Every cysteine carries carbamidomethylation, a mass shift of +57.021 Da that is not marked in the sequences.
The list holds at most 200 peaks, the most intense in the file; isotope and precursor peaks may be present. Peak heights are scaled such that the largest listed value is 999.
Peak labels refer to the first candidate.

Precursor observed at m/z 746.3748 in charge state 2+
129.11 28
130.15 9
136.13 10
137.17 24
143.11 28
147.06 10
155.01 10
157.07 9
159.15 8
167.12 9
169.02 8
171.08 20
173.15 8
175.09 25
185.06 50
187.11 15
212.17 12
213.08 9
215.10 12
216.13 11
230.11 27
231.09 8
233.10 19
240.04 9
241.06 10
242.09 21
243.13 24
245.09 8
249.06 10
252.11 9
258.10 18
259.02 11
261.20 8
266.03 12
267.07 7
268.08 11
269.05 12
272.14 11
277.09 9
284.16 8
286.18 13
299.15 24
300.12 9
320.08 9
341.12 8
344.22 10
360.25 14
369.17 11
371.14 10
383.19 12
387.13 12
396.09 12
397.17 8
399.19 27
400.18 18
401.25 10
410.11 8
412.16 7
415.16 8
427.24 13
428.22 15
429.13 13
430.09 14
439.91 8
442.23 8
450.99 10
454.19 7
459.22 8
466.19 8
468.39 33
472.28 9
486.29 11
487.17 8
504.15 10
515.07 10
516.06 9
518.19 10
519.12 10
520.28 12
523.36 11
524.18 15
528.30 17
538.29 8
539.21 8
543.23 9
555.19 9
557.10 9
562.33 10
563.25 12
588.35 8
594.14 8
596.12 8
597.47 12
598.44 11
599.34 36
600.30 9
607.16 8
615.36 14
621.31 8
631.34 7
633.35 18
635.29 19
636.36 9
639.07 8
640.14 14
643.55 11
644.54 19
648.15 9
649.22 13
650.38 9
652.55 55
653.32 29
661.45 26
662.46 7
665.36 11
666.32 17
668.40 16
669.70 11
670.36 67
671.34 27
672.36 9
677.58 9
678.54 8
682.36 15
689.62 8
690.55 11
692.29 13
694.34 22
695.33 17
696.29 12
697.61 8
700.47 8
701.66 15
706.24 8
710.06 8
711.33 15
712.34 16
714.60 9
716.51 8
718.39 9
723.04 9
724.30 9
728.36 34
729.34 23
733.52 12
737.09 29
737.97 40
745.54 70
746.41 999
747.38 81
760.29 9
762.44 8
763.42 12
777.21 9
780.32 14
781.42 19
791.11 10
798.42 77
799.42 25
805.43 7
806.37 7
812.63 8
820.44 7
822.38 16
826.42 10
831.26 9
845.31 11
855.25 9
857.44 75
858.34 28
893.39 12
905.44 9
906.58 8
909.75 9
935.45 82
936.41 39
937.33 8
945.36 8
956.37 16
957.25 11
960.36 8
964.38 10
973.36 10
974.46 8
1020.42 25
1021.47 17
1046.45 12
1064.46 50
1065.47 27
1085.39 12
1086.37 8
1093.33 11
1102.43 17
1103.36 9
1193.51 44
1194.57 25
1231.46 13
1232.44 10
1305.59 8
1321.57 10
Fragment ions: 185.06 [y1 +R[Label:13C(6)15N(4)]], 286.18 [y2 +T], 399.19 [y3 +L], 528.30 [y4 +E], 599.34 [y5 +A], 670.36 [y6 +A], 798.42 [y7 +Q], 935.45 [y8 +H], 468.39 [y8++], 1064.46 [y9 +E], 1193.51 [y10 +E], 1321.57 [y11 +Q], 661.45 [y11++], 171.08 [b2 +GL], 299.15 [b3 +Q], 428.22 [b4 +E], 694.34 [b6 +EH], 822.38 [b7 +Q], 893.39 [b8 +A], 964.38 [b9 +A], 410.11 [b4-H2O], 539.21 [b5-H2O], 143.11 [a2], 737.09 [p-H2O++], 600.30 [y5 iso1], 671.34 [y6 iso1], 799.42 [y7 iso1], 1194.57 [y10 iso1]
Peptide: GLQEEHQAAELTR[Label:13C(6)15N(4)], almost certain, 99%
PTMs: a heavy SILAC label on R13
Monoisotopic mass: 1490.7353 Da
Precursor mass error: -0.2 ppm
Explained intensity: 20%
From protein: Centrobin (CNTROB, Q8N137)
Organism: Homo sapiens
Neutral mass: 1490.735 Da

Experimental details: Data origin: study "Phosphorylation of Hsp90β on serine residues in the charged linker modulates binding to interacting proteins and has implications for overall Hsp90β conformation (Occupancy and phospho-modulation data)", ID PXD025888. Sample: Homo sapiens. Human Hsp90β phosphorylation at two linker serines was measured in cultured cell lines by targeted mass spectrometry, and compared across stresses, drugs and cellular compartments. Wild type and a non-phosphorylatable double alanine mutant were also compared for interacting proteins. MS used: Orbitrap Fusion. Expect fragment mass errors of up to 0.5 m/z.